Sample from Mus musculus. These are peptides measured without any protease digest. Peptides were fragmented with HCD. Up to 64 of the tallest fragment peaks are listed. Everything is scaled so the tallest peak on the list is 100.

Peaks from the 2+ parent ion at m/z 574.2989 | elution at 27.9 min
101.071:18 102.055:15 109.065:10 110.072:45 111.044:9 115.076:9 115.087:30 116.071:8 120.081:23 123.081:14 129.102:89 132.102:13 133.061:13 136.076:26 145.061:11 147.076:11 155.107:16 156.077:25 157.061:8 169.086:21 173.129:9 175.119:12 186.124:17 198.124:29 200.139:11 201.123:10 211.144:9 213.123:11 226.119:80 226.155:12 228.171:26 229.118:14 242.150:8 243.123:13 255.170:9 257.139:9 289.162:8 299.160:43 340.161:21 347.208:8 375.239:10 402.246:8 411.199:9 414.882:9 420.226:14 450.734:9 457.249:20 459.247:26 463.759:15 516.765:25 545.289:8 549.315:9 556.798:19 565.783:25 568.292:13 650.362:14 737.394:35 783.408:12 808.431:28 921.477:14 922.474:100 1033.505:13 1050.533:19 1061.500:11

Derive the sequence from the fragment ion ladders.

The neutral mass of the precursor (m/z 574.2989, 2+) is 1146.583 Da.

y ladder from the C-terminus, baseline water + proton = 19.018:
y1 175.119: +156.101 = R
y2 289.162: +114.043 = N
y3 402.246: +113.084 = L/I
y4 549.315: +147.069 = F
y5 650.362: +101.047 = T
y6 737.394: +87.032 = S
y7 808.431: +71.037 = A
y8 922.474: +114.043 = N
y9 1050.533: +128.059 = Q
Taking the last y ion from MH+ leaves 97.06 = P

b-ion series, N-terminus onward, starting at 1.007 (a proton):
b2 226.119: +225.112 = a mass that would fit P + Q
b3 340.161: +114.042 = N
b4 411.199: +71.038 = A

Spectrum assigned to PQNASTFINR (calc. 1146.578 Da). Telling L from I takes more than these masses.

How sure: 0.99
Fragment matches:
| m/z | ion |
|---|---|
| 101.071 | imm. Q |
| 120.081 | imm. F |
| 175.119 | y1 |
| 198.124 | a2 |
| 226.119 | b2 |
| 289.162 | y2 |
| 340.161 | b3 |
| 402.246 | y3 |
| 411.199 | b4 |
| 516.765 | y9-H2O 2+ |
| 549.315 | y4 |
| 565.783 | precursor-NH3 2+ |
| 650.362 | y5 |
| 737.394 | y6 |
| 808.431 | y7 |
| 922.474 | y8 |
| 1033.505 | y9-NH3 |
| 1050.533 | y9 |